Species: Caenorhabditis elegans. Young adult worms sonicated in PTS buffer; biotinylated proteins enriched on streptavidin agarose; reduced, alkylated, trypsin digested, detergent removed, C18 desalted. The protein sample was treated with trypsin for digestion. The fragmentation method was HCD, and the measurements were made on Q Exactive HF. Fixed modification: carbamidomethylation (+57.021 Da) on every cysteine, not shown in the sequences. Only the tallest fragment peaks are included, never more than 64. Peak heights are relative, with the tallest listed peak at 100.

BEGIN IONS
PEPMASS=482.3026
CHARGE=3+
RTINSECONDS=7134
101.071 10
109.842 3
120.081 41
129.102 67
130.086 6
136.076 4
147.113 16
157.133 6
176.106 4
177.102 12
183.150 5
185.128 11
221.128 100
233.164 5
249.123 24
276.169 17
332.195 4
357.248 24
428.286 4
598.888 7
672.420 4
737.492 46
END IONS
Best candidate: TFLAFKPLVAPIK
Chance of being right: 99%
Mods: none; Monoisotopic mass: 1443.8854 Da; Error: +0.4 ppm; Bond coverage: 6 of 12; Source protein: Glycine--tRNA ligase (gars-1, Q10039); Protein's organism: Caenorhabditis elegans; Precursor neutral mass: 1443.886 Da
Marked peaks:
147.113: y(1)
357.248: y(3)
428.286: y(4)
737.492: y(7)
598.888: y(11)++
672.420: y(12)++
249.123: b(2)
129.102: y(1)-H2O
130.086: y(1)-NH3
221.128: a(2)
157.133: internal-LA-CO
185.128: internal-LA
276.169: internal-FK
332.195: internal-FLA
120.081: imm(F)